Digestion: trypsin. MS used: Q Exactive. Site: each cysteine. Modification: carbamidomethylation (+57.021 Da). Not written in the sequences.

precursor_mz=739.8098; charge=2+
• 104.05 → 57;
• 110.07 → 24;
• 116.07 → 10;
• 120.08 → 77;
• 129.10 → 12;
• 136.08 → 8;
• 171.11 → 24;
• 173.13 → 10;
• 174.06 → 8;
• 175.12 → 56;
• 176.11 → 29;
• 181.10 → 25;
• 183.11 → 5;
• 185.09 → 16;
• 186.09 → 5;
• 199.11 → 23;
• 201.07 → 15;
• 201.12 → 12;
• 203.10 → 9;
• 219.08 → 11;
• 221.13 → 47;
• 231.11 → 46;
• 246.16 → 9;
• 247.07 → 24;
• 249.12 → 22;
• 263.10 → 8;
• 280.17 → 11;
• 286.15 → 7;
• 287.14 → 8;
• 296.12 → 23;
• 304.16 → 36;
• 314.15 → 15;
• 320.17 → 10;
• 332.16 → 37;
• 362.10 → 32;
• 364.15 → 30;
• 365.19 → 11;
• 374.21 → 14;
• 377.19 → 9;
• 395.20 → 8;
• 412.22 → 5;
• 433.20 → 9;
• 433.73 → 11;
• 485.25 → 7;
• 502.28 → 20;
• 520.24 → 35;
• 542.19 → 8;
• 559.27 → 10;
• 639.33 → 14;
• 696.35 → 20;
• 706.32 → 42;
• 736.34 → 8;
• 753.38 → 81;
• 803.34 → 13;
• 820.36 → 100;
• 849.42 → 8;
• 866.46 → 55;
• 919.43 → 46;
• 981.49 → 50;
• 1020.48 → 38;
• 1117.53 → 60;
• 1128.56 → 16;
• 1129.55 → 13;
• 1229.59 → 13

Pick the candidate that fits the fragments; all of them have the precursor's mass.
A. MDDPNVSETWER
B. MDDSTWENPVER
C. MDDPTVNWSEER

MDDPTVNWSEER, candidate C.

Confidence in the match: very likely
Fragment matches:
| m/z | ion |
|---|---|
| 820.36 | y6 |
| 1117.53 | y9 |
| 104.05 | M immonium |
| 175.12 | y1 |
| 919.43 | y7 |
| 706.32 | y5 |
| 1020.48 | y8 |
| 304.16 | y2 |
| 520.24 | y4 |
| 362.10 | b3 |
| 247.07 | b2 |
| 803.34 | y6-NH3 |
| 219.08 | a2 |
| 559.27 | y9++ |
| 433.20 | y3 |
| 542.19 | b5-H2O |
| 287.14 | y2-NH3 |
| 286.15 | y2-H2O |
| 412.22 | int. PTVN |